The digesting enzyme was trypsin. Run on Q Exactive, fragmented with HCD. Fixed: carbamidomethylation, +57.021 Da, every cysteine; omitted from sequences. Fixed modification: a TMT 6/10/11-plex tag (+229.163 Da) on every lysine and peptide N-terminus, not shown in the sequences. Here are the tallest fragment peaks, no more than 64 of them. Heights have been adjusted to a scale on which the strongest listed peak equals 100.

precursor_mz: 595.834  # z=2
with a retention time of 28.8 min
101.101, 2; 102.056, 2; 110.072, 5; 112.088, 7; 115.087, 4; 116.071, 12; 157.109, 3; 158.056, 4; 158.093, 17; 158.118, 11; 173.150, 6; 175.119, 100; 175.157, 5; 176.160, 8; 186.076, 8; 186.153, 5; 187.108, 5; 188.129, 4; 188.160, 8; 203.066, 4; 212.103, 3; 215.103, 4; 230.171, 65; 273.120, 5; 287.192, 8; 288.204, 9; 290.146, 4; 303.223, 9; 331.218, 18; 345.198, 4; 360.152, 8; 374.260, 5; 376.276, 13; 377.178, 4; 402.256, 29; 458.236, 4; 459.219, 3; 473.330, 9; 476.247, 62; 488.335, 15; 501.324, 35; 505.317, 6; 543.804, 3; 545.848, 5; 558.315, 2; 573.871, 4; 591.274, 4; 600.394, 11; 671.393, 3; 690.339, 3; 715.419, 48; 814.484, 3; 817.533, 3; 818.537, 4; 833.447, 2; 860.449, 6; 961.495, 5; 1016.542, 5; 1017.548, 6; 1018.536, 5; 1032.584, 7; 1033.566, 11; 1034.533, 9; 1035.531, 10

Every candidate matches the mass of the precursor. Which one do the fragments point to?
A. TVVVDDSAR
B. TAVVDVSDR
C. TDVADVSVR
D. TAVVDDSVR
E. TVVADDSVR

B, sequence TAVVDVSDR. b and y ions that find a matching peak: 4 for A, 14 for B, 4 for C, 11 for D and 8 for E.

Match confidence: near certain
Matched peaks:
mz,ion
175.119,y_1
230.171,cleaved tag
476.247,y_4
715.419,b_5
501.324,b_3
402.256,b_2
331.218,b_1
158.093,y_1-17
600.394,b_4
303.223,a_1
473.330,a_3
360.152,y_3-17
112.088,imm R-17
860.449,y_8
1017.548,b_8 isotope
374.260,a_2
187.108,int(VS)
273.120,y_2-17
1016.542,b_8
591.274,y_5
458.236,y_4-18
215.103,int(VD)
290.146,y_2
377.178,y_3
203.066,int(SD)
690.339,y_6
459.219,y_4-17
157.109,y_1-18
814.484,b_6